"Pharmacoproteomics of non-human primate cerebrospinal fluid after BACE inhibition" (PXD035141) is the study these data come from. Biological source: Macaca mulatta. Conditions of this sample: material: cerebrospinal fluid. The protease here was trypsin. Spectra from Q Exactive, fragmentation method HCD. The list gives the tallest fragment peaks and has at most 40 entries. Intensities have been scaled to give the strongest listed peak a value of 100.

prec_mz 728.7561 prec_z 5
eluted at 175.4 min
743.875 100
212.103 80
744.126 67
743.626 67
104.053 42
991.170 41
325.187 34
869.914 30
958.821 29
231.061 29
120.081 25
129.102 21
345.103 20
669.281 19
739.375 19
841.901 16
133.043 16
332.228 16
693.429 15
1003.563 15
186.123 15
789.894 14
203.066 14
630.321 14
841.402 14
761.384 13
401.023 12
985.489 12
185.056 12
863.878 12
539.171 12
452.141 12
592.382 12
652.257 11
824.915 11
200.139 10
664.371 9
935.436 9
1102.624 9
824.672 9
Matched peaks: 332.228 y2 +K[+57.0215]K, 592.382 y4 +FL, 693.429 y5 +T, 630.321 y10 2+, 739.375 y12 2+ +AF, 789.894 y13 2+ +T, 869.914 y14 2+ +C[+57.0215], 935.436 y15 2+ +M, 958.821 y24 3+, 991.170 y25 3+ +P, 231.061 b2 +DD, 345.103 b3 +N, 669.281 b6 +PNL, 129.102 y1-H2O, 539.171 b5-NH3, 652.257 b6-NH3, 203.066 a2, 325.187 int. PNL, 104.053 imm(M), 120.081 imm(F), 133.043 imm(C(cam))
Candidate: DDNPNLPPLVRPEVDVMC[+57.0215]TAFHDNEATFLK[+57.0215]K
Estimated probability: 0.40
Measured neutral mass: 3638.744 Da